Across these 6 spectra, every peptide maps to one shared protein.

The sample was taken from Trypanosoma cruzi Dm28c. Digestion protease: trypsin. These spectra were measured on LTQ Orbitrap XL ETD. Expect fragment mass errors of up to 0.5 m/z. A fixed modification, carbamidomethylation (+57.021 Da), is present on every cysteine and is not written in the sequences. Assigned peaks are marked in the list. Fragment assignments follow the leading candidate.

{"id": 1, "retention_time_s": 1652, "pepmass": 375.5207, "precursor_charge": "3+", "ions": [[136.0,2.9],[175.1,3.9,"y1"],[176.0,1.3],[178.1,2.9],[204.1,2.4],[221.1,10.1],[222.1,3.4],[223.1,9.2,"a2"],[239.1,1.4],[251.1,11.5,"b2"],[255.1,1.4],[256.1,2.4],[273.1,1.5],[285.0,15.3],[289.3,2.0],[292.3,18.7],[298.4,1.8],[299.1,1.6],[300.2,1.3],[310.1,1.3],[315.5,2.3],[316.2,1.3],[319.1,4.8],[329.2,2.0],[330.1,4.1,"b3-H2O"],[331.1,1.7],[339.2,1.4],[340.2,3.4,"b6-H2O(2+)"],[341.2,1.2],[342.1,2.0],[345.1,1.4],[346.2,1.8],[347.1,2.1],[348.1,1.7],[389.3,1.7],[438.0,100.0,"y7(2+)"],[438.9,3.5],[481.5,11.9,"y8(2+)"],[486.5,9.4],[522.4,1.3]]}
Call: YSPFSDRPR
ID confidence: 0.98

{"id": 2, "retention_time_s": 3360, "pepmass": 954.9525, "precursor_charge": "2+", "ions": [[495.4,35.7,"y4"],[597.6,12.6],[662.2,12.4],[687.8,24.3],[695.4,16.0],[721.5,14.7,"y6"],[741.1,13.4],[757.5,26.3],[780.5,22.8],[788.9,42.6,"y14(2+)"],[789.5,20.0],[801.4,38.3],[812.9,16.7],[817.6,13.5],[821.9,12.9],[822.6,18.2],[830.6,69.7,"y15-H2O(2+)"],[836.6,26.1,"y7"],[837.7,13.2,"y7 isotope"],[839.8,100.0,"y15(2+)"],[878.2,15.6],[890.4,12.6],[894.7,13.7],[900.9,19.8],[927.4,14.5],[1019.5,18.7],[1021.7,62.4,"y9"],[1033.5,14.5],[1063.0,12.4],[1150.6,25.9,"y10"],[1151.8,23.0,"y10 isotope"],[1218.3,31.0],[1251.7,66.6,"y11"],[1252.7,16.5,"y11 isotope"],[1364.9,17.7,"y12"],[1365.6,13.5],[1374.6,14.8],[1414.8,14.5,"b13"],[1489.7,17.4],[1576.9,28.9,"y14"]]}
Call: ACTPDLTEGQDLLANYK
ID confidence: 0.99

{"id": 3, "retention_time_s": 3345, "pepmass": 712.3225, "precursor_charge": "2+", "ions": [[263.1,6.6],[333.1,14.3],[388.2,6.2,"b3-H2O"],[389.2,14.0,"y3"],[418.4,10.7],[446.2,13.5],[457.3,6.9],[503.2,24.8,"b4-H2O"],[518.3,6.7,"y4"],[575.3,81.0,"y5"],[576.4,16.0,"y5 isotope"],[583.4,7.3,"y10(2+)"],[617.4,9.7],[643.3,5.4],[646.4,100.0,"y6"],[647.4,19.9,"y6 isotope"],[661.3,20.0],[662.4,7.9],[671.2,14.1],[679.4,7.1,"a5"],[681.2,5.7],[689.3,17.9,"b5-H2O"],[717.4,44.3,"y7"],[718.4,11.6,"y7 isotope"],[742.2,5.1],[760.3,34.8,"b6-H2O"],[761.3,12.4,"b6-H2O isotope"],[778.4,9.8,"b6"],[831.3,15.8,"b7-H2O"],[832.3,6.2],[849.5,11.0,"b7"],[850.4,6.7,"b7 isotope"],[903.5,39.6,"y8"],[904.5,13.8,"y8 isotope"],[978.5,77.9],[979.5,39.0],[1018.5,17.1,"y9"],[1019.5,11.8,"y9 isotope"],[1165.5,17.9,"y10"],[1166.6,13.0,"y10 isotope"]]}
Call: EEFDWAAGELEK
ID confidence: 0.99

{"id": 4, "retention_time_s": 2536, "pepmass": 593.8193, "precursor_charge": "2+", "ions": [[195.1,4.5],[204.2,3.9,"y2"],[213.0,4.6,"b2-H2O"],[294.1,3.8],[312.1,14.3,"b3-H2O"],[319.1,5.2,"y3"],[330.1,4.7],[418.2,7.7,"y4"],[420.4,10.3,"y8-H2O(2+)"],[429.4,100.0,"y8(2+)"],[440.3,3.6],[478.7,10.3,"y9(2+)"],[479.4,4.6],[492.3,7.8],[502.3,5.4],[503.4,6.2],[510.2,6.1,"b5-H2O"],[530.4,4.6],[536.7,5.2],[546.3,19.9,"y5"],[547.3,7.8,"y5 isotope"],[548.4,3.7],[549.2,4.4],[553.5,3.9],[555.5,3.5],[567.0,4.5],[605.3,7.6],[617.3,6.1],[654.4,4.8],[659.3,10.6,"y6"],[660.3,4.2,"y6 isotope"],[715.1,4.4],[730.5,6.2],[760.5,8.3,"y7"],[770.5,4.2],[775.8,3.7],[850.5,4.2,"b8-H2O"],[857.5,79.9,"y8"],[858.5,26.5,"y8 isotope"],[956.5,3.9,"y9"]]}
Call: ETVPTLQVDGK
ID confidence: 0.99

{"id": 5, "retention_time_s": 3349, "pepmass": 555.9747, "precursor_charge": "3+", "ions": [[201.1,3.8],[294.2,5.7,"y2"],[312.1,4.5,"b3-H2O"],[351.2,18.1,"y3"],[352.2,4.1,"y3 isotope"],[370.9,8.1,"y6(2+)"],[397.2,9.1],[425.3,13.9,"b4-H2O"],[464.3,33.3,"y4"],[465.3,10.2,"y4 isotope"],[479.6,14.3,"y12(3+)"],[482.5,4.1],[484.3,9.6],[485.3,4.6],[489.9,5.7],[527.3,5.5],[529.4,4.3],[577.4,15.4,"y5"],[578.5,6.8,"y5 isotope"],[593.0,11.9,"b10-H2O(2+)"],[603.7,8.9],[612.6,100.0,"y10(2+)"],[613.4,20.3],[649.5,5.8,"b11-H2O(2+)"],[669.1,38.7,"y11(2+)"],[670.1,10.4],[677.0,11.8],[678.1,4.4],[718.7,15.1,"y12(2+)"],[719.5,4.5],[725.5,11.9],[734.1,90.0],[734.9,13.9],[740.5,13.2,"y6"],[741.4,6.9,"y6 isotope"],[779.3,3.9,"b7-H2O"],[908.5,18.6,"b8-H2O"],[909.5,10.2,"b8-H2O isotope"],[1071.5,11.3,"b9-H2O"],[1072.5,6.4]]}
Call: ETVLKPEEYIIGFK
ID confidence: 0.99

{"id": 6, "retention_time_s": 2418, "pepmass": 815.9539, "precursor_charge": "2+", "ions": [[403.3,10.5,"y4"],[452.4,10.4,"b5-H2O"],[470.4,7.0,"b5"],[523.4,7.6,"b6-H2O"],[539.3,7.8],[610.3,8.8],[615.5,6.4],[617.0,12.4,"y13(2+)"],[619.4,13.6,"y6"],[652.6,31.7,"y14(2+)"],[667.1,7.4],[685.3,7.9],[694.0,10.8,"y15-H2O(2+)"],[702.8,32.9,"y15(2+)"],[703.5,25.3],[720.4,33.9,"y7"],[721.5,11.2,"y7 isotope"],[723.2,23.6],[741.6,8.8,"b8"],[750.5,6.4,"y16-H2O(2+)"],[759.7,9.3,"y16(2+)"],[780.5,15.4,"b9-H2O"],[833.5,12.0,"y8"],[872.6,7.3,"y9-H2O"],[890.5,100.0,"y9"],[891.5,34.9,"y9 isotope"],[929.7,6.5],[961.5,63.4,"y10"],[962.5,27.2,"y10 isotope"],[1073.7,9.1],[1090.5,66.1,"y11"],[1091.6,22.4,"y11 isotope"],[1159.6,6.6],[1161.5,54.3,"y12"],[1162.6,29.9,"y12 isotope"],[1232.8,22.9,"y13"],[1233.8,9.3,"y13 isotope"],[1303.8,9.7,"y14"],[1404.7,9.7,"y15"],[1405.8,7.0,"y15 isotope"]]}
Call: LLTAAAEAGLTSEAGKK
ID confidence: 0.99

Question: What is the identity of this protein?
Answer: Thiol-dependent reductase 1 (TCDM_06784, V5DBY4).

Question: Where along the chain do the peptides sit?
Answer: ETVPTLQVDGK (51-61), ETVLKPEEYIIGFK (199-212), YSPFSDRPR (235-243), EEFDWAAGELEK (347-358), ACTPDLTEGQDLLANYK (392-408), LLTAAAEAGLTSEAGKK (409-425).

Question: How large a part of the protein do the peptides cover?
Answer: 80 of 445 residues (18%).